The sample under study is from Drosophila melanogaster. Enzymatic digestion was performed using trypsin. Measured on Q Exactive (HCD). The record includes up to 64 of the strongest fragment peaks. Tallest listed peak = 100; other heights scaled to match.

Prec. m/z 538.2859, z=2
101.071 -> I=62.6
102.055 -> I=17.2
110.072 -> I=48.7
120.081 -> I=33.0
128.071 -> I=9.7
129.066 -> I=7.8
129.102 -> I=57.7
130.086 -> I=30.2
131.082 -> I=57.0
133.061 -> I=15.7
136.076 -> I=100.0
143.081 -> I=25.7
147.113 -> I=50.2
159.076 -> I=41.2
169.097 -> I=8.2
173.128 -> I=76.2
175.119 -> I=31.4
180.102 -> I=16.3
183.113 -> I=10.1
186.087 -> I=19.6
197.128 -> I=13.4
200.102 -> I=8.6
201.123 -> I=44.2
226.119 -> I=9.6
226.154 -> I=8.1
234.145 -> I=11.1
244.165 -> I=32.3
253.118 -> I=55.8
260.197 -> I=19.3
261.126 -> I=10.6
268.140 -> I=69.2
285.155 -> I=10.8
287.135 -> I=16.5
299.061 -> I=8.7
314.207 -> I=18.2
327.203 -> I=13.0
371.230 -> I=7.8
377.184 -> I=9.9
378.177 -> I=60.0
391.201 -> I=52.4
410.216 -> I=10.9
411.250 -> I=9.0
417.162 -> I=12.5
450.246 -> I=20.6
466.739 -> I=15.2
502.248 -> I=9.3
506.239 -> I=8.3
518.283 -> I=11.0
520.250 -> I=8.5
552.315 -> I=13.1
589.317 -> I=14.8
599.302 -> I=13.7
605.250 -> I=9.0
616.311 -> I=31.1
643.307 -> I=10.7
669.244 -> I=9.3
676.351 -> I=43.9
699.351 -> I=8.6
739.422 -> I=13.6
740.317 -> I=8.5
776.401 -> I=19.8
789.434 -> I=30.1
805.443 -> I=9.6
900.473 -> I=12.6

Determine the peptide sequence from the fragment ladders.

The precursor, m/z 538.2859 with charge state 2+, has neutral mass 1074.557 Da.

y fragments, read from the C-terminus, starting with one water and one proton (19.018):
y1 147.113: +128.095 = K
y2 260.197: +113.084 = L/I
y4 518.283: +258.086 = a gap consistent with E + E
y5 589.317: +71.034 = A
y6 676.351: +87.034 = S
y7 789.434: +113.083 = L/I
Subtracting the last y ion from MH+: 286.13 = a gap that this step does not resolve

Series: b; read from: N-terminus; start: a proton (1.007):
b2 159.076: +158.069 = perhaps A + S, or G + T (order unknown)
b3 287.135: +128.059 = Q

From these steps alone: <158.069>QLSA<258.086>LK. L = Leu or Ile.

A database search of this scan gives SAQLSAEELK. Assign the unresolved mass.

- SA: calculated 158.069, observed 158.069
- EE: calculated 258.085, observed 258.086
Peptide mass: 1074.556 Da (calculated).

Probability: 0.99
Fragment matches: 147.113: y1, 260.197: y2, 518.283: y4, 589.317: y5, 676.351: y6, 789.434: y7, 159.076: b2, 287.135: b3, 129.102: y1-H2O, 130.086: y1-NH3, 371.230: y3-H2O, 900.473: y8-NH3, 450.246: y8-H2O^2, 131.082: a2, 417.162: int. SAEE, 101.071: immonium Q, 102.055: immonium E